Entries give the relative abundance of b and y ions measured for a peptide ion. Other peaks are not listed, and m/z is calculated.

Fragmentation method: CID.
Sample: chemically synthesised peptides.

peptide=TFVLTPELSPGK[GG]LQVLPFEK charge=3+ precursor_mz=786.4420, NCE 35
249.1234 (10%) b2
260.6419 (2%) y4^2
276.1554 (2%) y2
348.1918 (12%) b3
366.7182 (1%) y6^2
423.2238 (2%) y3
430.7475 (4%) y7^2
461.2758 (9%) b4
487.2895 (4%) y8^2
520.2766 (23%) y4
562.3235 (14%) b5
608.3585 (3%) y9^2
633.3607 (15%) y5
636.8691 (3%) y10^2
659.3763 (3%) b6
685.3956 (24%) y11^2
728.9116 (25%) y12^2
732.4291 (17%) y6
749.4192 (7%) b13^2
813.4485 (6%) b14^2
849.9749 (4%) y14^2
860.4876 (11%) y7
862.9827 (6%) b15^2
898.5013 (100%) y15^2
901.5029 (6%) b8
919.5247 (16%) b16^2
949.0251 (41%) y16^2
968.0511 (3%) b17^2
973.5717 (7%) y8
988.5350 (6%) b9
1005.5671 (87%) y17^2
1041.5853 (2%) b18^2
1055.1013 (49%) y18^2
1085.5878 (4%) b10
1106.1067 (3%) b19^2
1128.6355 (3%) y19^2
1142.6093 (2%) b11
1215.7096 (2%) y9
1369.7838 (2%) y11

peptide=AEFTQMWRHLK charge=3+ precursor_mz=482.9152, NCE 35
201.0870 (7%) b2
550.2951 (5%) y8^2
623.8293 (100%) y9^2
688.3506 (5%) y10^2

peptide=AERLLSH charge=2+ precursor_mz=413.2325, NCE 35
156.0768 (79%) y1
201.0870 (4%) b2
235.1421 (1%) y4^2
243.1088 (28%) y2
313.1927 (20%) y5^2
335.6978 (2%) b6^2
356.1928 (16%) y3
357.1881 (12%) b3
377.7140 (4%) y6^2
469.2769 (8%) y4
470.2722 (10%) b4
583.3562 (65%) b5
625.3780 (6%) y5
670.3882 (100%) b6

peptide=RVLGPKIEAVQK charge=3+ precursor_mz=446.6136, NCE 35
128.5920 (14%) b2^2
147.1128 (20%) y1
256.1768 (14%) b2
262.1712 (2%) b5^2
275.1714 (17%) y2
326.2187 (17%) b6^2
344.2054 (25%) y6^2
369.2609 (66%) b3
374.2398 (73%) y3
382.7607 (69%) b7^2
408.2529 (2%) y7^2
426.2823 (100%) b4
456.7793 (6%) y8^2
482.8005 (41%) b9^2
485.2900 (3%) y9^2
523.3351 (25%) b5
532.3348 (47%) b10^2
541.8320 (5%) y10^2
574.3195 (93%) y5
591.3663 (5%) y11^2
596.3641 (31%) b11^2
651.4301 (63%) b6
687.4036 (59%) y6
764.5141 (7%) b7
815.4985 (3%) y7
893.5567 (4%) b8
964.5938 (1%) b9
1063.6622 (1%) b10

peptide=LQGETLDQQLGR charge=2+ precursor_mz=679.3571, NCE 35
232.1404 (14%) y2
242.1499 (22%) b2
299.1714 (5%) b3
345.2245 (10%) y3
428.2140 (11%) b4
473.2831 (15%) y4
529.2617 (5%) b5
530.2751 (2%) y9^2
558.7858 (3%) y10^2
601.3416 (29%) y5
622.8151 (14%) y11^2
642.3457 (13%) b6
716.3686 (51%) y6
757.3727 (13%) b7
829.4526 (24%) y7
885.4312 (6%) b8
930.5003 (48%) y8
1013.4898 (6%) b9
1059.5430 (6%) y9
1116.5643 (100%) y10
1126.5739 (12%) b10
1183.5953 (4%) b11